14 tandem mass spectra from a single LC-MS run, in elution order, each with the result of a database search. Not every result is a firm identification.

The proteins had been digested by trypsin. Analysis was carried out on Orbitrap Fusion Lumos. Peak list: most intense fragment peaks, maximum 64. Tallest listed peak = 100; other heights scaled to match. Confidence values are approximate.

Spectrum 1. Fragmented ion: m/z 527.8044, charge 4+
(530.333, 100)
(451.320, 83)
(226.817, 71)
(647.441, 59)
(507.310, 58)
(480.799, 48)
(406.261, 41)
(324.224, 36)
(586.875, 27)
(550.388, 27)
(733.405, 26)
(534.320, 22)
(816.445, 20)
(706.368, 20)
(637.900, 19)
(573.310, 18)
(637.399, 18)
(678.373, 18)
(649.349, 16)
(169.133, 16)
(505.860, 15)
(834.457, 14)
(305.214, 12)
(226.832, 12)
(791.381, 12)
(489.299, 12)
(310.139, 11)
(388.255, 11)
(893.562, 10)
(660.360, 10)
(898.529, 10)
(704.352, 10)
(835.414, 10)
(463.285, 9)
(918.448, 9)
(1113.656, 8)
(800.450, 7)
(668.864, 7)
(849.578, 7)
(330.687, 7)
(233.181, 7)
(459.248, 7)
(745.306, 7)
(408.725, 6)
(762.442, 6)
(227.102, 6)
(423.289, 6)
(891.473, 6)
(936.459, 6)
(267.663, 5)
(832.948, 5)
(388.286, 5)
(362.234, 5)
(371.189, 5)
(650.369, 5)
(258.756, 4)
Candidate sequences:
- [+304.2071]-TQDGETLVGQPAK[+304.2071]R (confident)
Fragment annotation: tag ion (305.21) | y4^2 (388.26) | b1 (406.26) | y6^2 (480.80) | y7^2 (530.33) | b2 (534.32) | y8^2 (586.88) | y9^2 (637.40) | y9^2+i (637.90) | b3 (649.35) | a4 (678.37) | b4 (706.37) | b5 (835.41) | b6-H2O (918.45) | b6 (936.46)

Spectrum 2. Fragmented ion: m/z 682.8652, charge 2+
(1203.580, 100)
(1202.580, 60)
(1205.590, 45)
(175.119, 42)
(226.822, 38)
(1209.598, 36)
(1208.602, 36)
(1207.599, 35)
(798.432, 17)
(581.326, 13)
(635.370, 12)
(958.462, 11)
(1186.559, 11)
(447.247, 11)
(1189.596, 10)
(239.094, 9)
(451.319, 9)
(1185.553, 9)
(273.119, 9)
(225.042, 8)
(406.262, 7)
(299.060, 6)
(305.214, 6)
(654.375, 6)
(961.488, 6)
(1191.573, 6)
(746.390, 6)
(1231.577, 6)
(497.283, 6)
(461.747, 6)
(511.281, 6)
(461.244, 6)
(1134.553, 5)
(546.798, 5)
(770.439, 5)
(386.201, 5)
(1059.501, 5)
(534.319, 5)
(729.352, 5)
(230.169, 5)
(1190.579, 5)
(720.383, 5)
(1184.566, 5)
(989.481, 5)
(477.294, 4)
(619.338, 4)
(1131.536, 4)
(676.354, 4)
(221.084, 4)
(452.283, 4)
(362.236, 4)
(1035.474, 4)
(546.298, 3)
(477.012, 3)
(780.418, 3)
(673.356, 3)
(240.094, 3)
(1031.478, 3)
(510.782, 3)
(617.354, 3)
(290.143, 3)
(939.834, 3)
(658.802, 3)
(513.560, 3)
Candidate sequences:
- [+304.2071]-TAGTYYLDR selected as M+1 (confident)
Fragment annotation: y1 (175.12) | y2-NH3 (273.12) | y2 (290.14) | tag ion (305.21) | y3-NH3 (386.20) | b1 (406.26) | b2 (477.29) | b3 (534.32) | b4-H2O (617.35) | b4 (635.37) | parent-H2O^2 (673.36) | y5 (729.35) | a5 (770.44) | b5-H2O (780.42) | b5 (798.43) | y8 (958.46) | b6 (961.49) | b8 (1189.60)

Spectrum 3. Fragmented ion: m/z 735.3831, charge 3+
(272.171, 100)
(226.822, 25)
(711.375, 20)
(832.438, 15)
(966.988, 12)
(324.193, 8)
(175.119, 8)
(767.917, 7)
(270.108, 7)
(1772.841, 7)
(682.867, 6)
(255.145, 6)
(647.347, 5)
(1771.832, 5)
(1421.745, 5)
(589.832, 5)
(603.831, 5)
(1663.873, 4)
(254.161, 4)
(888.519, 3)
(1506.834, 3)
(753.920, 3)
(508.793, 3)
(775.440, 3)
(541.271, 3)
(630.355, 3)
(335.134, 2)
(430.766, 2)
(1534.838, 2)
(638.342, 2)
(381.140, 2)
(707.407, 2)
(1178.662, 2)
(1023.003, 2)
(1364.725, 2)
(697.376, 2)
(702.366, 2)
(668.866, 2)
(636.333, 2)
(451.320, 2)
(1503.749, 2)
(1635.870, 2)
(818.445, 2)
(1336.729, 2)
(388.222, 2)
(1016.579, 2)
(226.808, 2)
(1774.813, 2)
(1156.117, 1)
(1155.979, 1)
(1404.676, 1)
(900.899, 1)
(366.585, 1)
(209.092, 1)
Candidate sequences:
- [+304.2071]-RADQIQW[+3.9949]SAGIEPGDPR (probable)
Fragment annotation: y1 (175.12) | y2-H2O (254.16) | y2-NH3 (255.15) | int. PGD (270.11) | y2 (272.17) | b3^2 (324.19) | b4^2 (388.22) | b6^2 (508.79) | y5 (541.27) | b7^2 (603.83) | b3-NH3 (630.36) | b8-H2O^2 (638.34) | b8^2 (647.35) | b9^2 (682.87) | b10-H2O^2 (702.37) | b10^2 (711.38) | b11^2 (767.92) | b4 (775.44) | b12^2 (832.44) | b5 (888.52) | b15^2 (966.99) | b6 (1016.58) | a9 (1336.73) | b9 (1364.73) | b10 (1421.75) | a11 (1506.83) | b11 (1534.84) | a12 (1635.87) | b12 (1663.87)

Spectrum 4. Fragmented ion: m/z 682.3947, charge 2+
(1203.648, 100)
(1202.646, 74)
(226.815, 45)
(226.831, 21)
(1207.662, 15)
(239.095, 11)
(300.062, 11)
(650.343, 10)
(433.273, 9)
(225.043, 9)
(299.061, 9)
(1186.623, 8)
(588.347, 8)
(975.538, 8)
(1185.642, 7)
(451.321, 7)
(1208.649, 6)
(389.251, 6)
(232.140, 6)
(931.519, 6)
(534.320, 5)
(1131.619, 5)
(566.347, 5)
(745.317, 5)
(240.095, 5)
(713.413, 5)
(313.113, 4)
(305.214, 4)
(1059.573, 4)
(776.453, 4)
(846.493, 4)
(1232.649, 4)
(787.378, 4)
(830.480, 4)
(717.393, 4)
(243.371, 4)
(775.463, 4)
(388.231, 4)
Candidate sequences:
- [+304.2071]-QTLQAQ[+0.9840]LTR (possible)
- [+304.2071]-QTLQ[+0.9840]AQLTR (unlikely)
The doubt is over which residue is modified.
Fragment annotation (first sequence): tag ion (305.21) | y3 (389.25) | b1 (433.27) | b2 (534.32) | y6 (717.39) | b4 (775.46) | y7 (830.48) | b5 (846.49) | y8 (931.52) | b6 (975.54)

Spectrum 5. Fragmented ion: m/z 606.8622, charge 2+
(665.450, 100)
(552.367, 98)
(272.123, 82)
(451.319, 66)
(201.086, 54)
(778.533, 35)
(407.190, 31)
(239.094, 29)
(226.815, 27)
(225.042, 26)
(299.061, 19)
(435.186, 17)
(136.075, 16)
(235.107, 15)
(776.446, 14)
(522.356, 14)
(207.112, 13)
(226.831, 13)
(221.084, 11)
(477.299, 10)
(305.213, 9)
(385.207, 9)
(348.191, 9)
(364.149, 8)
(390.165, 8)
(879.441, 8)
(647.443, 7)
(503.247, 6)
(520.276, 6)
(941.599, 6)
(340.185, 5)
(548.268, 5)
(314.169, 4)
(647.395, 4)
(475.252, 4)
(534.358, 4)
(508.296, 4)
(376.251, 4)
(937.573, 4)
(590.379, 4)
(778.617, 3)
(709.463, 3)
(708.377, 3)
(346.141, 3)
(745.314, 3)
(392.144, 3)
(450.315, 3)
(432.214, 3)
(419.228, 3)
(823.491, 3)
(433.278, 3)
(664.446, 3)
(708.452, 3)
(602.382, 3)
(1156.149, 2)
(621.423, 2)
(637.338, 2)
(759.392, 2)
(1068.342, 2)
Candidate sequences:
- AEAYILTK[+304.2071] (confident)
Fragment annotation: imm Y (136.08) | b2 (201.09) | int. AY-CO (207.11) | int. AY (235.11) | b3 (272.12) | tag ion (305.21) | int. EAY-H2O (346.14) | int. AYI (348.19) | int. EAY (364.15) | a4 (407.19) | b4 (435.19) | y1 (451.32) | a5 (520.28) | y2-H2O (534.36) | b5 (548.27) | y2 (552.37) | y3-H2O (647.44) | y3 (665.45) | y4 (778.53) | y5 (941.60)

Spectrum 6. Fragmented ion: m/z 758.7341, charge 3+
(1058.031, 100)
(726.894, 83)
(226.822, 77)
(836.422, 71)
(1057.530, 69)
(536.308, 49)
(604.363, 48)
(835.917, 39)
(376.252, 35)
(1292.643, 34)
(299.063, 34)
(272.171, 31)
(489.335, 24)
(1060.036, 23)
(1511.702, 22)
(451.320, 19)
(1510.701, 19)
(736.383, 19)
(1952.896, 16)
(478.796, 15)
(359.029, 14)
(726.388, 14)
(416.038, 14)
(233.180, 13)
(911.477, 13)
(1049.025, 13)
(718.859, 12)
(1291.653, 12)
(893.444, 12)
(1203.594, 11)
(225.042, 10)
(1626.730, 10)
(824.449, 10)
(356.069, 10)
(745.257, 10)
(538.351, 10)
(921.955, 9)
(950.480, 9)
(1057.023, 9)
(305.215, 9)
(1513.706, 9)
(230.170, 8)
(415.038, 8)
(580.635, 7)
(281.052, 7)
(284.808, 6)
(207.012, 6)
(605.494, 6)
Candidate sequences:
- [+304.2071]-AIN[+0.9840]YGYTDDRVYSK[+304.2071] (confident)
Fragment annotation: tag ion (305.22) | b1 (376.25) | y1 (451.32) | y5^2 (478.80) | b2 (489.34) | y6^2 (536.31) | y2 (538.35) | b3 (604.36) | b5 (824.45) | y11^2 (835.92) | y11^2+i (836.42) | y12^2 (893.44) | b8 (1203.59)

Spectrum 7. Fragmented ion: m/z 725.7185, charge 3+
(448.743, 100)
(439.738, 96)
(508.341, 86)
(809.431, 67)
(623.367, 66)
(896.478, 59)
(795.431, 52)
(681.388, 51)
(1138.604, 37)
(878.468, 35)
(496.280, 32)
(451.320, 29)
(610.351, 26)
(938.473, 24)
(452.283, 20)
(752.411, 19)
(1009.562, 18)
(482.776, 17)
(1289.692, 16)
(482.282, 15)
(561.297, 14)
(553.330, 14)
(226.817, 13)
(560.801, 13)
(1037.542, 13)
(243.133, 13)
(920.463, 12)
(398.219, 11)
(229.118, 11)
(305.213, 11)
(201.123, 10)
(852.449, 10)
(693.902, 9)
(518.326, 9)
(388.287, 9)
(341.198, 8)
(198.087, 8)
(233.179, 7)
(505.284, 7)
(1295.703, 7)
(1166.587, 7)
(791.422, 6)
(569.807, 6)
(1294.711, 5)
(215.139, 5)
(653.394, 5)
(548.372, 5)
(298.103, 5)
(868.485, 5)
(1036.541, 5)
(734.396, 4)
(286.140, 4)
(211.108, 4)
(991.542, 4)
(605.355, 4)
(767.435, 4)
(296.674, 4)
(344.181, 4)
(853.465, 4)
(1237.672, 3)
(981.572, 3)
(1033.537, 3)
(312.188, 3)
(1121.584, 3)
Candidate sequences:
- [+304.2071]-FTGANTLEVEGEN[+0.9840]GK[+304.2071] (confident)
Fragment annotation: int. EV-CO (201.12) | int. EV-H2O (211.11) | int. TL (215.14) | int. EV (229.12) | int. LE (243.13) | int. VEG (286.14) | tag ion (305.21) | y3^2 (312.19) | int. TLE (344.18) | y1 (451.32) | b1 (452.28) | y2 (508.34) | b2 (553.33) | y3-H2O (605.36) | b3 (610.35) | y3 (623.37) | a4 (653.39) | b4 (681.39) | y4-H2O (734.40) | y4 (752.41) | a5 (767.44) | y5-H2O (791.42) | b5 (795.43) | y5 (809.43) | a6 (868.49) | b6-H2O (878.47) | b6 (896.48) | y6-H2O (920.46) | y6 (938.47) | a7 (981.57) | b7-H2O (991.54) | b7 (1009.56) | y7 (1037.54) | b8-NH3 (1121.58) | b8 (1138.60) | y8 (1166.59) | b9 (1237.67)

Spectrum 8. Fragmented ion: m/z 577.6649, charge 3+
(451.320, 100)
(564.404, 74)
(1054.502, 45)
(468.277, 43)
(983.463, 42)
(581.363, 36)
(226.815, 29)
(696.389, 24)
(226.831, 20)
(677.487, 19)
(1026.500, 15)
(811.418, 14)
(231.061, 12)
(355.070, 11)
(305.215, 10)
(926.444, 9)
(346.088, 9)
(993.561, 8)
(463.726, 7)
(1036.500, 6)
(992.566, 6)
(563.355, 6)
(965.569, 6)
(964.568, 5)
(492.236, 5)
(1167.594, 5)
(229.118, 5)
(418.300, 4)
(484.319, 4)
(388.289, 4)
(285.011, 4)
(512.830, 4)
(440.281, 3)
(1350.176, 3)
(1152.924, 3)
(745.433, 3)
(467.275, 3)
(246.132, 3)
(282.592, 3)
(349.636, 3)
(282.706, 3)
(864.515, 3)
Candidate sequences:
- [+304.2071]-YIDDN[+0.9840]GALLK[+304.2071] (confident)
Fragment annotation: int. ID (229.12) | int. DD (231.06) | y2^2 (282.71) | tag ion (305.22) | int. DDN[+0.9840] (346.09) | a1 (440.28) | y1 (451.32) | b1 (468.28) | b2-H2O (563.36) | y2 (564.40) | b2 (581.36) | y3 (677.49) | b3 (696.39) | b4 (811.42) | b5 (926.44) | b6 (983.46) | b7-H2O (1036.50) | b7 (1054.50) | b8 (1167.59)

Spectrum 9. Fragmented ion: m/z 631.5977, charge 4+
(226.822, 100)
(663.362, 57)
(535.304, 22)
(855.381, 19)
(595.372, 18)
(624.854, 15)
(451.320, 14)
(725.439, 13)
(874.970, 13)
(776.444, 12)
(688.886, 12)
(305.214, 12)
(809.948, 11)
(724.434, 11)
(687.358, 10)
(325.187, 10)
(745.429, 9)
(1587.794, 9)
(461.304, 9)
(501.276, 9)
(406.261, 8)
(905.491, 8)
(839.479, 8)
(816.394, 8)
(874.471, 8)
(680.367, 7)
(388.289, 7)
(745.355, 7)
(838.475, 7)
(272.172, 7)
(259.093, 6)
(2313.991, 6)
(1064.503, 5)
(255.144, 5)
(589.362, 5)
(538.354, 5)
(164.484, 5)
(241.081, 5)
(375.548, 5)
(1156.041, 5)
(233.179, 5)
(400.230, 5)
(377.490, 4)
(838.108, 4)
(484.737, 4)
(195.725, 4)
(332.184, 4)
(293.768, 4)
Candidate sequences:
- [+304.2071]-TQ[+0.9840]QIEELQK[+304.2071]EWTQPR (confident)
Fragment annotation: y2-NH3 (255.14) | y2 (272.17) | tag ion (305.21) | y3 (400.23) | b1 (406.26) | y4 (501.28) | b2 (535.30) | y7^2 (624.85) | b3 (663.36) | y8-NH3^2 (680.37) | y5 (687.36) | y8^2 (688.89) | y9^2 (745.43) | b4 (776.44) | y10^2 (809.95) | y6 (816.39) | y11^2 (874.47) | y11^2+i (874.97) | b5 (905.49)

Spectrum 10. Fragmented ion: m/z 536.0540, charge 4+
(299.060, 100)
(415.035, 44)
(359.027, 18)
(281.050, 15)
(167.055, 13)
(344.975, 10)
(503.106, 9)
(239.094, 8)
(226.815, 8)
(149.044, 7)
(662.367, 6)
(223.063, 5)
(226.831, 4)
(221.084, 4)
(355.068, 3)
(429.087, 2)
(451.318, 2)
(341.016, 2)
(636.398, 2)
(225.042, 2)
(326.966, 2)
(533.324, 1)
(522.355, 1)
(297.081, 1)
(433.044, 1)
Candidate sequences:
- [+304.2071]-IDQ[+0.9840]LSSDVQTLNAK[+304.2071] (likely)
Fragment annotation: y1 (451.32) | y2 (522.36) | b2 (533.32) | y3 (636.40) | b3 (662.37)

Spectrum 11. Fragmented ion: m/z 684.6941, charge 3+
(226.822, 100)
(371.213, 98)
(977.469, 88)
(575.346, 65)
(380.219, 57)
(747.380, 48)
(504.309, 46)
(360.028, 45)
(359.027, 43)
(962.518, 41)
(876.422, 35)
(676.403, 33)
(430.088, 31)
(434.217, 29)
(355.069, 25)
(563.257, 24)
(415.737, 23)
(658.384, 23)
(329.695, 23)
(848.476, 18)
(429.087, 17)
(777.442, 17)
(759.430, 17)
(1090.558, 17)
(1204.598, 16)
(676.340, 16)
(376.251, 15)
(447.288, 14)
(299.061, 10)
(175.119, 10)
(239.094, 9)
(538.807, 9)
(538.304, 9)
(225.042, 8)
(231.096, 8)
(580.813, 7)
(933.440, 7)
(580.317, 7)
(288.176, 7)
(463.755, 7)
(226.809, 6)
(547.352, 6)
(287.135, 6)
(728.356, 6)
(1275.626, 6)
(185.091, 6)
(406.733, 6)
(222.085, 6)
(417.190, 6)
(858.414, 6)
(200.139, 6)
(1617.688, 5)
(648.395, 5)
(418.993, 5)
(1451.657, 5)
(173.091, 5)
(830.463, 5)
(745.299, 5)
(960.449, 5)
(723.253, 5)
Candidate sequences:
- [+304.2071]-AAGATTANITQ[+0.9840]AIEQMR (confident)
Fragment annotation: int. AT (173.09) | y1 (175.12) | int. TQ[+0.9840] (231.10) | int. TAN (287.14) | b1 (376.25) | y3-NH3 (417.19) | y3 (434.22) | b2 (447.29) | b3 (504.31) | a4 (547.35) | y4 (563.26) | b4 (575.35) | b5-H2O (658.38) | y5 (676.34) | y6 (747.38) | b6-H2O (759.43) | b6 (777.44) | b7-H2O (830.46) | b7 (848.48) | y7-H2O (858.41) | y7 (876.42) | y8-NH3 (960.45) | b8 (962.52) | y8 (977.47) | y9 (1090.56) | y10 (1204.60) | y11 (1275.63)

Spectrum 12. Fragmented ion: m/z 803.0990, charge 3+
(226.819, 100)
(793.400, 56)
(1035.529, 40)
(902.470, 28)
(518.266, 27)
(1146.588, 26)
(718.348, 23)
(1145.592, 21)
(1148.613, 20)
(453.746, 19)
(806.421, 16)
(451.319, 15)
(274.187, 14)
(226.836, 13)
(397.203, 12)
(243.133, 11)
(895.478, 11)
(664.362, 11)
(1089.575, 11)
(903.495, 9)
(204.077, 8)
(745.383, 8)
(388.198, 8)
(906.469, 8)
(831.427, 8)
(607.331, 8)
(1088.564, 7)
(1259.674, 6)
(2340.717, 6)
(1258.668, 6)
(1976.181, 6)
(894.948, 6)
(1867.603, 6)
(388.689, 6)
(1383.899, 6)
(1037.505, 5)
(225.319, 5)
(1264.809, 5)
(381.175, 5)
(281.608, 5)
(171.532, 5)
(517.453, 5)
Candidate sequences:
- [+304.2071]-SNTGELELIGSVAISQNDVR selected as M+1 (confident)
Fragment annotation: int. EL (243.13) | y2 (274.19) | b3 (607.33) | b4 (664.36) | y6 (718.35) | b5 (793.40) | y7 (831.43) | y8 (902.47) | b7 (1035.53) | y10 (1088.56) | y10+i (1089.58) | y11 (1145.59) | y11+i (1146.59) | b8 (1148.61) | y12 (1258.67) | y12+i (1259.67)

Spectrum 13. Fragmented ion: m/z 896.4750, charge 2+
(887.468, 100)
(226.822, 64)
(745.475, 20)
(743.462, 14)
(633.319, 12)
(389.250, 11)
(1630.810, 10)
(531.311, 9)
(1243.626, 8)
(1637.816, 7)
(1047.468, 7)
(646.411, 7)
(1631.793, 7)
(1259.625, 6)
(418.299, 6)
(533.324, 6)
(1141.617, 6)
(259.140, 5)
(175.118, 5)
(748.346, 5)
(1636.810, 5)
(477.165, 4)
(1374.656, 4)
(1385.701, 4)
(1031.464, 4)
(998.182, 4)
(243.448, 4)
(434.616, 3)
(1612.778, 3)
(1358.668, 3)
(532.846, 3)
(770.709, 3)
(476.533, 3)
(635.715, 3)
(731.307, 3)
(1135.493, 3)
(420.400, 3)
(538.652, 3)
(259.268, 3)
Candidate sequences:
- [+304.2071]-IDIVPW[+15.9949]DEDITR (likely)
- [+304.2071]-IDIVP[+15.9949]WDEDITR (unlikely)
The doubt is over which residue is modified.
Fragment annotation (first sequence): y1 (175.12) | y2-NH3 (259.14) | y3 (389.25) | b1 (418.30) | b2 (533.32) | y5 (633.32) | b3 (646.41) | b4 (745.48) | y6 (748.35) | parent-H2O^2 (887.47) | y8 (1047.47) | b7-H2O (1141.62) | y10 (1259.63) | y11 (1374.66) | b9-H2O (1385.70)

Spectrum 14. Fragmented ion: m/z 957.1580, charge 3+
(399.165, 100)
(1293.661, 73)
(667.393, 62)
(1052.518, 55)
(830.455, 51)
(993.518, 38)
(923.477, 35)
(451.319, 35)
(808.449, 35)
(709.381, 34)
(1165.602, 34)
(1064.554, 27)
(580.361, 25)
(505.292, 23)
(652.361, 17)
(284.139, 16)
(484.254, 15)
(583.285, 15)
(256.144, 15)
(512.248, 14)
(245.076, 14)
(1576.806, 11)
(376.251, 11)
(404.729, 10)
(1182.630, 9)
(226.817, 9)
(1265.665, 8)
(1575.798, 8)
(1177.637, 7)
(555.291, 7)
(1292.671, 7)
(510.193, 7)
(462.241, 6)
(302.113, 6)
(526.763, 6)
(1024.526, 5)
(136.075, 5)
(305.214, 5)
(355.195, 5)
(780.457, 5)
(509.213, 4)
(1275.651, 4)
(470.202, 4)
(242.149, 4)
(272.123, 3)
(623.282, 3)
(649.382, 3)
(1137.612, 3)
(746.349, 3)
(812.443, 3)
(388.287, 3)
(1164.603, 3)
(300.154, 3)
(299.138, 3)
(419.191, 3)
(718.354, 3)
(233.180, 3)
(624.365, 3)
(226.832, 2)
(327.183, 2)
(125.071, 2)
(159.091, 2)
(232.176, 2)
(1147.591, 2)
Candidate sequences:
- [+304.2071]-AEFGVDELQPWDIAYYSEK[+304.2071] selected as M+1 (confident)
Fragment annotation: imm Y (136.08) | imm W (159.09) | int. LQ (242.15) | int. DE (245.08) | int. PW-CO (256.14) | int. GVD (272.12) | int. PW (284.14) | int. DIA (300.15) | int. WD (302.11) | tag ion (305.21) | b1 (376.25) | int. PWD (399.17) | int. FGVD (419.19) | y1 (451.32) | b2 (505.29) | int. PWDI (512.25) | y2 (580.36) | int. PWDIA (583.29) | a3 (624.37) | y3-H2O (649.38) | b3 (652.36) | y3 (667.39) | b4 (709.38) | int. PWDIAY (746.35) | a5 (780.46) | b5 (808.45) | y4-H2O (812.44) | y4 (830.46) | b6 (923.48) | y5 (993.52) | a7 (1024.53) | b7 (1052.52) | y6 (1064.55) | a8 (1137.61) | b8-H2O (1147.59) | b8 (1165.60) | y7 (1177.64) | a9 (1265.67) | b9-H2O (1275.65) | y8 (1292.67) | b9 (1293.66) | y10 (1575.80) | y10+i (1576.81)